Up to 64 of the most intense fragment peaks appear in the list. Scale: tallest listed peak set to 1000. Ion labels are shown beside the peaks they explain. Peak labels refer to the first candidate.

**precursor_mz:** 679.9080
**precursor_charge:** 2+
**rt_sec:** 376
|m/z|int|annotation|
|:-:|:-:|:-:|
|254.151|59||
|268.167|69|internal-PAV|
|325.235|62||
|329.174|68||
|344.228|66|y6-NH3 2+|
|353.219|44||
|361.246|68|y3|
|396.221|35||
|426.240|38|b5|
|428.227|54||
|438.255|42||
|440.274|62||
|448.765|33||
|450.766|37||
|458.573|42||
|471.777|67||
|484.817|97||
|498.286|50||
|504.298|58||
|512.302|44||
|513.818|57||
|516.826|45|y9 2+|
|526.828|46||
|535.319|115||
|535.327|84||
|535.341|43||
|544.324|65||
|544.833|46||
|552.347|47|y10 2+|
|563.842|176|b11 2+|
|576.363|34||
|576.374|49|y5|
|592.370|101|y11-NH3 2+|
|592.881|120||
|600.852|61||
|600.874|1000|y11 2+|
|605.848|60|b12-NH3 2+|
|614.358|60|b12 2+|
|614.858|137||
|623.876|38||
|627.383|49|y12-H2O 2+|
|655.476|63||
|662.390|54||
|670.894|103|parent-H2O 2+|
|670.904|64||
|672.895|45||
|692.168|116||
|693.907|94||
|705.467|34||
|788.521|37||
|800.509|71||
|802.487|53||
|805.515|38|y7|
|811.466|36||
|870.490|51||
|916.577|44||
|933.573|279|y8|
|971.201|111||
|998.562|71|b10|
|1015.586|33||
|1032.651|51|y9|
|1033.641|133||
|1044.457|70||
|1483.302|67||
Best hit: SAPAVQTKSKKTL 0.99
Elemental formula: C59H107N17O19; Matched intensity: 45%; Bond coverage: 9 of 12; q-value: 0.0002; Source protein: Trifunctional enzyme subunit beta, mitochondrial (Hadhb, Q99JY0); Location: 35-47; Taxon: Mus musculus; Neutral mass: 1357.801 Da

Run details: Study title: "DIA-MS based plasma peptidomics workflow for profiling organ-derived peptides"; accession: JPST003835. Biological source: Mus musculus. Recorded for this sample: material: liver; extract: endogenous peptide extract. Data were acquired on peptides that had not been treated with a protease. Recorded on timsTOF HT.